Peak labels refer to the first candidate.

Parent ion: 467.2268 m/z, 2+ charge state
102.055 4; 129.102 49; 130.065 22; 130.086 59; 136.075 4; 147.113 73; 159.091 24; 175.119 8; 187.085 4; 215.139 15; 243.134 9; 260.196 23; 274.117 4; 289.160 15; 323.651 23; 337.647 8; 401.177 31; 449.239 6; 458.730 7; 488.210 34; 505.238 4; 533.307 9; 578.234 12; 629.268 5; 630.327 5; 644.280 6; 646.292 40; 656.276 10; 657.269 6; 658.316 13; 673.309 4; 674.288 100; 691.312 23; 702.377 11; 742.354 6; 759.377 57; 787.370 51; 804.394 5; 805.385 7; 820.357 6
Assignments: 175.12 is y1 +R | 289.16 is y2 +N | 578.23 is y4 +C[Propionamide]D | 691.31 is y5 +L | 820.36 is y6 +E | 243.13 is b2 +LE | 673.31 is y5-H2O | 674.29 is y5-NH3 | 337.65 is y5-NH3++ | 215.14 is a2 | 102.06 is E immonium
Peptide matches:
  LELC[Propionamide]DNR, probability 0.70

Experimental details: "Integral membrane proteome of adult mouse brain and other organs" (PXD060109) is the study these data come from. The material is from Mus musculus. Sample details: genotype: wild type; material: skeletal muscle; extract: integral membrane fraction (carbonate-extracted); time: adult. Cleavage enzyme: trypsin.